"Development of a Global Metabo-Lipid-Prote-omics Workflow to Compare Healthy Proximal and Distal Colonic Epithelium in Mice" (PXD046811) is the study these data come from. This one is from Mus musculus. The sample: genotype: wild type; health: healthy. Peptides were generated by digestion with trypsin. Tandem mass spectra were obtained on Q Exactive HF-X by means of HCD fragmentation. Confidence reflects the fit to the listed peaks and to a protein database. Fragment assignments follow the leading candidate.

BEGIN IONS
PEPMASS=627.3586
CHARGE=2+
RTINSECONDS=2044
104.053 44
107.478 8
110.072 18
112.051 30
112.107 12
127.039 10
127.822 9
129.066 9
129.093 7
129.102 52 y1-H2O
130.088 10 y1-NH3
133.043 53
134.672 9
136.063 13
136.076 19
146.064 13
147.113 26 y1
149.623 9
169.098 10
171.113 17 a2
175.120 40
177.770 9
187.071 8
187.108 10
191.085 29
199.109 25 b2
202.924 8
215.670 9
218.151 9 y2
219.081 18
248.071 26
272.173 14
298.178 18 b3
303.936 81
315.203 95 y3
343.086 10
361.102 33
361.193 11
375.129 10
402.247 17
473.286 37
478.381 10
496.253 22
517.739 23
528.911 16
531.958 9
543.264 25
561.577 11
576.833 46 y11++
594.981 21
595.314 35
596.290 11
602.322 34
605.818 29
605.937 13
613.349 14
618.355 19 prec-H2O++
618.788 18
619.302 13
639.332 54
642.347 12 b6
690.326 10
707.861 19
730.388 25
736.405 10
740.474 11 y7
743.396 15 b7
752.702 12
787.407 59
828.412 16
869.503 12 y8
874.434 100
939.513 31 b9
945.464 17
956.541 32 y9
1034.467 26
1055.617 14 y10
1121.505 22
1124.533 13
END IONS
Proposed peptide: TPVSEKTPVPAK, probability 99%
Matched intensity: 25%
Bonds covered: 10 of 11
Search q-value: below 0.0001
Source protein: Ladinin-1 (Lad1, P57016)
Organism: Mus musculus
Measured neutral mass: 1252.703 Da
Residues whose order the peaks leave open: P8-V9